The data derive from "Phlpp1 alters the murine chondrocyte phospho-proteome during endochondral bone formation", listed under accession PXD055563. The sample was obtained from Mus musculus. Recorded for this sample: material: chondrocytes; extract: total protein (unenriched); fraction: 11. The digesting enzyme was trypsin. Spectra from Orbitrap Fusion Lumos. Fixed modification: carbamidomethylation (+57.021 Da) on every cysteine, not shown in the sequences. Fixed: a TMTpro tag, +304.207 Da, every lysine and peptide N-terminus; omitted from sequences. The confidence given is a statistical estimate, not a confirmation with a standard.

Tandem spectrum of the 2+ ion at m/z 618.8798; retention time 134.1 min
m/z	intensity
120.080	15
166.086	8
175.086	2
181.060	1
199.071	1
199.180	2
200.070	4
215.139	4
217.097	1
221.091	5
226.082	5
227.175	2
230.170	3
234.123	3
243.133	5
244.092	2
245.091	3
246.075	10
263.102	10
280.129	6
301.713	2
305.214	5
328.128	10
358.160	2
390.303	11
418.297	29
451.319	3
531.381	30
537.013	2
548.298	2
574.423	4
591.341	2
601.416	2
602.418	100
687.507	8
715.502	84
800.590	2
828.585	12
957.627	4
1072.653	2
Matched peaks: 166.086 -> y1 +F; 280.129 -> y2 +N; 418.297 -> b1 +I; 531.381 -> b2 +L; 602.418 -> b3 +A; 715.502 -> b4 +L; 828.585 -> b5 +L; 957.627 -> b6 +E; 263.102 -> y2-NH3; 390.303 -> a1; 574.423 -> a3; 687.507 -> a4; 800.590 -> a5; 199.180 -> int(LL-CO); 215.139 -> int(LE-CO); 226.082 -> int(EN-H2O); 227.175 -> int(LL); 243.133 -> int(LE); 244.092 -> int(EN); 120.080 -> Imm-F; 305.214 -> tag ion
Likeliest peptide: ILALLENF
How sure: 99%
PTMs: only the fixed ones | Elemental formula: C53[13C]7H98N10[15N]2O15 | Error: +0.0 ppm | Intensity explained: 85% | Backbone bonds with an ion: 7 of 7 | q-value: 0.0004 | From protein: Beta-catenin-like protein 1 (Ctnnbl1, Q9CWL8) | Location: 556-563 | Species: Mus musculus | Neutral mass: 1235.745 Da